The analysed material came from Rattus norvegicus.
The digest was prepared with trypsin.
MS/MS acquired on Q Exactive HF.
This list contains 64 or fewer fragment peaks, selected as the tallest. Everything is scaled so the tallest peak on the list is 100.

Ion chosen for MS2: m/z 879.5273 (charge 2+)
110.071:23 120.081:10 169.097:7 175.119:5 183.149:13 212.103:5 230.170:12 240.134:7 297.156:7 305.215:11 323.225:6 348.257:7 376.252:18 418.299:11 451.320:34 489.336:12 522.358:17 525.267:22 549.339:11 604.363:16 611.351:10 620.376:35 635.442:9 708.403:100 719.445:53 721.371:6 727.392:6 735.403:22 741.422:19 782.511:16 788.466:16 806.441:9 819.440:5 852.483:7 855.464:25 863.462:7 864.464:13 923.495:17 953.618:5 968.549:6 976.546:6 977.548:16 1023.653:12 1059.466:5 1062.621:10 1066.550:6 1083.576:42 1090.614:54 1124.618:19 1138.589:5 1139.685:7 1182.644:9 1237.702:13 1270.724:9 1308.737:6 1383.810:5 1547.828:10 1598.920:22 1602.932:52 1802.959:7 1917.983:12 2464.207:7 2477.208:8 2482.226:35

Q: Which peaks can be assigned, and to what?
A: immonium F 120.081; whole tag 305.215; a1 348.257; b1 376.252; y1 451.320; b2 489.336; y2 522.358; b3 620.376; y3 635.442; b4 735.403; y4 782.511; b5 806.441; b6 863.462; b7 976.546; y7 1023.653

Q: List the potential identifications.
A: (tmtpro)-AIMDAGIFIAK(tmtpro)
Posterior probability: 99%

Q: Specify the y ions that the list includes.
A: y1, y2, y3, y4 and y7.

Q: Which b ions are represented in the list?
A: b1, b2, b3, b4, b5, b6 and b7.

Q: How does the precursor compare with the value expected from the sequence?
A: The error is -0.3 ppm relative to the theoretical m/z of 879.5276.